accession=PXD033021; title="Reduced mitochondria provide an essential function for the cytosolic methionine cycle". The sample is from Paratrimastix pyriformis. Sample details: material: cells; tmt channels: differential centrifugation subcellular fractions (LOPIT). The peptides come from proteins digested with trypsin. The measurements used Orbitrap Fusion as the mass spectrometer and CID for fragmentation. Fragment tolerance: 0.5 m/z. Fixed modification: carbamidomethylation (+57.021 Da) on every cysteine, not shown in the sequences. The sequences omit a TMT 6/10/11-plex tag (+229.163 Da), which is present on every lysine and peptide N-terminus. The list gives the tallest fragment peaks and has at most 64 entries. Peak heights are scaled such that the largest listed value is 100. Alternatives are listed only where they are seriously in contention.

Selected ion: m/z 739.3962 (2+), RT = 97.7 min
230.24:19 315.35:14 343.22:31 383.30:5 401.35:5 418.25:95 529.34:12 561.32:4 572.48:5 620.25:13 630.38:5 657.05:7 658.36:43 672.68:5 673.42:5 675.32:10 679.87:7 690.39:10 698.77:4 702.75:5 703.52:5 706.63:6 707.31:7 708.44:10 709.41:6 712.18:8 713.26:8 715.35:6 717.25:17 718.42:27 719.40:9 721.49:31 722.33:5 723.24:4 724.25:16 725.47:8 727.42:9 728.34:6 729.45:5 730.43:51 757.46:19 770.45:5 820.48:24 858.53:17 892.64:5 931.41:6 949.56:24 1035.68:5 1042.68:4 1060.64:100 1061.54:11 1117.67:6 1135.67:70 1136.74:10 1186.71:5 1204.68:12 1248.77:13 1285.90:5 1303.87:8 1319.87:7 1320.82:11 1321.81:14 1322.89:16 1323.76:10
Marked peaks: y_4 at 418.25, y_6 at 620.25, y_7 at 721.49, y_8 at 820.48, y_9 at 949.56, y_10 at 1135.67, b_1 at 343.22, b_2 at 529.34, b_3 at 658.36, b_4 at 757.46, b_5 at 858.53, b_7 at 1060.64, b_8 at 1117.67, b_9 at 1204.68, y_9-H2O at 931.41, b_7-H2O at 1042.68, b_9-H2O at 1186.71, a_1 at 315.35, a_3 at 630.38, prec-H2O²⁺ at 730.43, y_7 isotope at 722.33, b_7 isotope at 1061.54, y_10 isotope at 1136.74
Best candidate: IWEVTSN[Deamidated]GSVR - 0.99
Modified residues: deamidation on N7; Chemical formula: C62[13C]4H105N16[15N]O21; Calculated mass: 1476.7775 Da; Intensity explained: 64%; Backbone bonds with an ion: 8 of 10; Protein: WD40 repeat protein (PAPYR_5930, A0ABQ8UIX0); Observed mass: 1476.778 Da